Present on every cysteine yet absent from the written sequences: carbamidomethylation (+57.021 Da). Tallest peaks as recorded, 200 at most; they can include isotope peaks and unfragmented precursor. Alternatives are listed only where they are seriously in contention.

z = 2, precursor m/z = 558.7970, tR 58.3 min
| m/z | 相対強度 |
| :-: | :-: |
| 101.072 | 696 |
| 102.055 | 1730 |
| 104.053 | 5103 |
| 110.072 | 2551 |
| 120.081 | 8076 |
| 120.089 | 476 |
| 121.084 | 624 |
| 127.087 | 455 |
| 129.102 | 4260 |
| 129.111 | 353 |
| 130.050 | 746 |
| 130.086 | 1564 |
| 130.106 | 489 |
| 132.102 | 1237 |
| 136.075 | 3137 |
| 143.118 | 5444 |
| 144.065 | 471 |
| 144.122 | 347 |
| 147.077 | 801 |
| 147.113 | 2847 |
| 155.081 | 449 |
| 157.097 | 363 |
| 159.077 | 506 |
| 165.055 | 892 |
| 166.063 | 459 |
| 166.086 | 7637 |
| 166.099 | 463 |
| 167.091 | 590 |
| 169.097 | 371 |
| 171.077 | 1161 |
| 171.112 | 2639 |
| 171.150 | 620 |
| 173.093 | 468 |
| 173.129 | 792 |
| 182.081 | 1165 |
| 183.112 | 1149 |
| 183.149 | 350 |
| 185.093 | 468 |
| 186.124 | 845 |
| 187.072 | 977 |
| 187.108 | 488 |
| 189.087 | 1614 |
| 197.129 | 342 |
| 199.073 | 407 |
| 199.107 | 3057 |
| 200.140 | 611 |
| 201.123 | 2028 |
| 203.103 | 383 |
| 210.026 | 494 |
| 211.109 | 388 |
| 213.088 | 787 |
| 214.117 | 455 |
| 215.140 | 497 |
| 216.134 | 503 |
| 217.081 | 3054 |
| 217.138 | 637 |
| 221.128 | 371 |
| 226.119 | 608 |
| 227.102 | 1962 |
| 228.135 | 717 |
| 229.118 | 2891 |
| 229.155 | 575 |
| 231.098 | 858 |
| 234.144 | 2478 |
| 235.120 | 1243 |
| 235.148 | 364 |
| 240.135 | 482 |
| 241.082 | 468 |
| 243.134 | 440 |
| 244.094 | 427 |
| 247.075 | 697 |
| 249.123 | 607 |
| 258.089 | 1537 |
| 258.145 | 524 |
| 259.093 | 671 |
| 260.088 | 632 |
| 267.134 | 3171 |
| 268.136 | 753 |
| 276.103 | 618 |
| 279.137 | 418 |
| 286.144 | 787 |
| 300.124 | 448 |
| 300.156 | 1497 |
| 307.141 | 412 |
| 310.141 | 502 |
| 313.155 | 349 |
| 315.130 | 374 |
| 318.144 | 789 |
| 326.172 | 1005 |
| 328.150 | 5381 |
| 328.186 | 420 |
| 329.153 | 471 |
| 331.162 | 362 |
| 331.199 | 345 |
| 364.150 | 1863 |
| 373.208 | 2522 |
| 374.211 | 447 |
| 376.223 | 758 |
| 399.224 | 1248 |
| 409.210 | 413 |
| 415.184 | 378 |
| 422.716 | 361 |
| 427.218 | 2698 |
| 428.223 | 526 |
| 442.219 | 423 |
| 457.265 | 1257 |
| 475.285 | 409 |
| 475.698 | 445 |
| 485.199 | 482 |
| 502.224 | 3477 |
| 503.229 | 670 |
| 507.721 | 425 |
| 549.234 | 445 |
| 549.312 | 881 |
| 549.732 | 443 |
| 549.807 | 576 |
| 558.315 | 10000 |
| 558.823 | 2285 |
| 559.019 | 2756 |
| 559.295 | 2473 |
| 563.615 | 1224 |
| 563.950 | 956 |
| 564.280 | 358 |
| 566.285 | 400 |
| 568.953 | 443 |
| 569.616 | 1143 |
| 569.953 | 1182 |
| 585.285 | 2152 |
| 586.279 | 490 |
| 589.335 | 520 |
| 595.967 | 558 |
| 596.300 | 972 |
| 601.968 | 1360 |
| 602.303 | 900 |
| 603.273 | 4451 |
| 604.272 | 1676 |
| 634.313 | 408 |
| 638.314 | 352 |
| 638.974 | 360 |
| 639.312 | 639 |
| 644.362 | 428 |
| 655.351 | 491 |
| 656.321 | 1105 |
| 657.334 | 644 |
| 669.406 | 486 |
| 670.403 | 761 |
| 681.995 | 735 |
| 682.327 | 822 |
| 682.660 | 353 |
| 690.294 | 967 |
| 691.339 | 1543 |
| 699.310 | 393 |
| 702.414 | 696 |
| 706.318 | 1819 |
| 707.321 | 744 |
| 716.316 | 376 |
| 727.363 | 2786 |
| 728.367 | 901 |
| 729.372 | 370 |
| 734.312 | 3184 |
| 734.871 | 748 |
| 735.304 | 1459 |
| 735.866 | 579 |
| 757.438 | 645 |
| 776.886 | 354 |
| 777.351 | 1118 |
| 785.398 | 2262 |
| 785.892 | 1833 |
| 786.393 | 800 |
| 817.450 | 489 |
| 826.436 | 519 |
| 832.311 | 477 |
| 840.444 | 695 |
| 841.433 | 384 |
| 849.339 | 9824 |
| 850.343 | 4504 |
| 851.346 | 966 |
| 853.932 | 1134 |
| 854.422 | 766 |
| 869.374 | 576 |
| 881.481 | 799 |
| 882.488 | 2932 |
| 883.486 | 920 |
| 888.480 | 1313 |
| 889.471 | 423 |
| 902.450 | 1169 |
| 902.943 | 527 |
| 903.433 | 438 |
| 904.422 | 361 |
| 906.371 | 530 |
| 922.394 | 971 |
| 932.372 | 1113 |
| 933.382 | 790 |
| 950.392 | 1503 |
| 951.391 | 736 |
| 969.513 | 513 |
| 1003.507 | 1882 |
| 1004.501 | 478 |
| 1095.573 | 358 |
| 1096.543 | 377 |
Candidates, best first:
1) IDADINVTQK [probable, 90%]
Modified residues: none; Elemental formula: C47H81N13O18; Precursor error: -2.5 ppm; Matched intensity: 10%; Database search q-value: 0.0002; Source protein: Isoform 2 of Rab-like protein 2A (RABL2A, Q9UBK7-2); Species: Homo sapiens; Neutral mass: 1115.579 Da
Ion assignments:
  147.113 y1
  376.223 y3
  475.285 y4
  589.335 y5
  702.414 y6
  817.450 y7
  888.480 y8
  1003.507 y9
  229.118 b2
  300.156 b3
  415.184 b4
  129.102 y1-H2O
  130.086 y1-NH3
  258.145 y2-NH3
  211.109 b2-H2O
  201.123 a2
  101.072 immonium Q

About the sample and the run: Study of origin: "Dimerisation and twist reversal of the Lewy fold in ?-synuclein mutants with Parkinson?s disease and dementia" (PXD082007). Source species: Homo sapiens. Peptides were generated by digestion with trypsin. The fragmentation method was HCD.